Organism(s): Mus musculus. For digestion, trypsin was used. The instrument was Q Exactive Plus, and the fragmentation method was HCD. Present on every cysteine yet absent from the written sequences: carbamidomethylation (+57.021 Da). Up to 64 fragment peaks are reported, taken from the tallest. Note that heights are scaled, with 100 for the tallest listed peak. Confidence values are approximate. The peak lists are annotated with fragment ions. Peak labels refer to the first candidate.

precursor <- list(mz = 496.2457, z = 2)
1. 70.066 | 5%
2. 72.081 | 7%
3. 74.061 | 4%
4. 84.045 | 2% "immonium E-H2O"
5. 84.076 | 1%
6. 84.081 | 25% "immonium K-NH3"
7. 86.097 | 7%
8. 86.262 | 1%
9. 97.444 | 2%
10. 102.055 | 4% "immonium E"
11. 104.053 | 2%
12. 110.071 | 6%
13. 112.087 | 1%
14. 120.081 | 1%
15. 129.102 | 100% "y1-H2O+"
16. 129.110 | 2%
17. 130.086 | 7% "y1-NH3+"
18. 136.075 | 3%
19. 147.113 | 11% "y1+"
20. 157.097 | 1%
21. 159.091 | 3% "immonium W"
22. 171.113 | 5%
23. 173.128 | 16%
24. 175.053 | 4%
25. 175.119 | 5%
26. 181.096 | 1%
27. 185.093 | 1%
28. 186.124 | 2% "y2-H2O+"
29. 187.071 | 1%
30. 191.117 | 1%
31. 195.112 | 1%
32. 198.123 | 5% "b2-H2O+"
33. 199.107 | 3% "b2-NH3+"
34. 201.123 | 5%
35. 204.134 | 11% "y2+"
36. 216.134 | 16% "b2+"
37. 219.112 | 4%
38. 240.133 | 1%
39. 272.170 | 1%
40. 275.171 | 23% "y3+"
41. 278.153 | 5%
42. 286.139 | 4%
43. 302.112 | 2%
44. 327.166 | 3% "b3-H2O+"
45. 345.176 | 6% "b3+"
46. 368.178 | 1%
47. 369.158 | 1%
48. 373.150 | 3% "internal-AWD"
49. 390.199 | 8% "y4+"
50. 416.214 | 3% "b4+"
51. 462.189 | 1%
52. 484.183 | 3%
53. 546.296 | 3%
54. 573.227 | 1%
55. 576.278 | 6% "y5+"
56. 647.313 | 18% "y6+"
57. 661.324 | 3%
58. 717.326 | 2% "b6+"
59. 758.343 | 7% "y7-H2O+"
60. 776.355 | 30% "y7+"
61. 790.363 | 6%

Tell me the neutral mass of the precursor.
A neutral mass of 990.477 Da follows from (m/z − 1.00728) × 2.

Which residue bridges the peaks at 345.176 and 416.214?
Between the peaks lies a gap of 71.038, matching alanine (A), for which the residue mass is 71.037.

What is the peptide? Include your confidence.
- SKEAWDAGK - near certain

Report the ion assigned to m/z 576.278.
The identity of the m/z 576.278 peak is y5+: the last 5 residues (WDAGK), charge 1+.

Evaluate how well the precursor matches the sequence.
From the calculated m/z, 496.2458, an error of -0.2 ppm follows.

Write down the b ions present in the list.
b2, b3, b4 and b6.

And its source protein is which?
Acetyl-CoA acetyltransferase, mitochondrial (Acat1, Q8QZT1), residues 219 to 227.